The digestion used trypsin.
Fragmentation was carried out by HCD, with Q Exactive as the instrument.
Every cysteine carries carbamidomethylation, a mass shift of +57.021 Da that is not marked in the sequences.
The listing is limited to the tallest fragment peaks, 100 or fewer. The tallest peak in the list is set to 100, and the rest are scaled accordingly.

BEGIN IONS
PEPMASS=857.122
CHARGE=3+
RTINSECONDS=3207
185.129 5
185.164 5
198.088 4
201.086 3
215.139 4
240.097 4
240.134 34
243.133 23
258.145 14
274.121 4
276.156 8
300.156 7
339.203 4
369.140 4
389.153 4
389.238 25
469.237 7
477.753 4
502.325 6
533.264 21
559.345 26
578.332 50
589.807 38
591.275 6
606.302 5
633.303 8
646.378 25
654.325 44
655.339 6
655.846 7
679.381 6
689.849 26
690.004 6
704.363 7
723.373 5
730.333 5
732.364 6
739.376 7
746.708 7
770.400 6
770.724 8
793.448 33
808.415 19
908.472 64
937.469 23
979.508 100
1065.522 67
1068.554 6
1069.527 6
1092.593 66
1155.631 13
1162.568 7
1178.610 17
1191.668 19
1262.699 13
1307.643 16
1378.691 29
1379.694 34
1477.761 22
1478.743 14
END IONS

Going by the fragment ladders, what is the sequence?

Neutral precursor mass: 2568.344 Da, from m/z 857.122 at charge 3+.

Reading the y ions from the C-terminus, with water plus a proton (19.018) as the start:
y2 276.156: +257.138 = tentatively E + K, or R + T, order unknown
y3 389.238: +113.082 = L/I
y4 502.325: +113.087 = L/I
y5 559.345: +57.020 = G
y6 646.378: +87.033 = S
y7 793.448: +147.070 = F
y8 908.472: +115.024 = D
y9 979.508: +71.036 = A
y10 1092.593: +113.085 = L/I
y11 1191.668: +99.075 = V
y12 1262.699: +71.031 = A
MH+ exceeds the last y ion by 1306.65, corresponding to a gap that this step does not resolve

The b series goes from the N-terminus, and its starting value is a proton (1.007):
b(n) 240.134: +239.127 = a gap that this step does not resolve
b(n) 578.332: +338.198 = a gap that this step does not resolve
b(n) 679.381: +101.049 = T
b(n) 808.415: +129.034 = E
b(n) 937.469: +129.054 = E
b(n) 1065.522: +128.053 = Q
b(n) 1178.610: +113.088 = L/I
b(n) 1307.643: +129.033 = E
b(n) 1378.691: +71.048 = A
b(n) 1477.761: +99.070 = V

Combined: [239.127 Da][338.198 Da]TEEQLEAVLADFSGLL[257.138 Da]. These steps give only the mass of each gap. L = Leu or Ile.

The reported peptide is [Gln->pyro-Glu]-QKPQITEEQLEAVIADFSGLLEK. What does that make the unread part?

[Gln->pyro-Glu]-QK accounts for the 239.127 gap (calc. 239.127).
PQI accounts for the 338.198 gap (calc. 338.195).
EK accounts for the 257.138 gap (calc. 257.138).
Total: 2568.332 Da calculated, 2568.344 Da from the precursor.

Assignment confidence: 99%
Fragment matches:
internal IA 185.13
internal EA 201.09
internal IT 215.14
b(2) 240.13
internal LE 243.13
y(2)-H2O 258.15
y(2) 276.16
internal EAV 300.16
internal PQI 339.20
y(3) 389.24
b(8)++ 469.24
y(4) 502.33
b(9)++ 533.26
y(5) 559.35
b(5) 578.33
b(10)++ 589.81
y(6) 646.38
b(11)++ 654.33
b(6) 679.38
b(12)++ 689.85
b(13)++ 739.38
y(7) 793.45
b(7) 808.42
y(8) 908.47
b(8) 937.47
y(9) 979.51
b(9) 1065.52
y(10) 1092.59
b(10) 1178.61
y(11) 1191.67
y(12) 1262.70
b(11) 1307.64
b(12) 1378.69
b(12) iso1 1379.69
b(13) 1477.76